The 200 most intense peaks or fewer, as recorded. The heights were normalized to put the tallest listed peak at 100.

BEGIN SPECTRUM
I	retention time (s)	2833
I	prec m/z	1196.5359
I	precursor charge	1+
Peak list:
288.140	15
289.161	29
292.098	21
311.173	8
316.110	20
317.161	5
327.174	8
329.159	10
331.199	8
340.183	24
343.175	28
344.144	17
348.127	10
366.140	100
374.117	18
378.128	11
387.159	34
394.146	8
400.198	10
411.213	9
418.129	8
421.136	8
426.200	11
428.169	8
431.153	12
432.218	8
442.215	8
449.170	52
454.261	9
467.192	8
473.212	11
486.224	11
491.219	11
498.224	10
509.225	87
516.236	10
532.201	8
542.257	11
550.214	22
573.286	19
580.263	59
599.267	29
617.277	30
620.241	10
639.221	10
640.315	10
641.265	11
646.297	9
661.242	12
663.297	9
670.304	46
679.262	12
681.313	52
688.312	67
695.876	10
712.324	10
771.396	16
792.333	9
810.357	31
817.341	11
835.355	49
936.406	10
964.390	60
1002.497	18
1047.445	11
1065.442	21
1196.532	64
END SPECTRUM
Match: GSELETAM(ox)ETL, probability 0.99
Calculated mass: 1195.5278 Da
Precursor error: +0.7 ppm
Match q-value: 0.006
Annotation:
509.225	y4+
688.312	b7+
1196.532	p+
964.390	b9+
580.263	y5+
449.170	int ETAM(ox)
681.313	y6+
835.355	b8+
670.304	b7-H2O+
810.357	y7+
617.277	b6+
599.267	b6-H2O+
1065.442	b10+
1047.445	b10-H2O+
491.219	y4-H2O+
817.341	b8-H2O+
498.224	b5-H2O+
516.236	b5+
792.333	y7-H2O+
663.297	y6-H2O+

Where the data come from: Origin (species): Camelus dromedarius. No protease was added before measurement. Spectra from impact HD.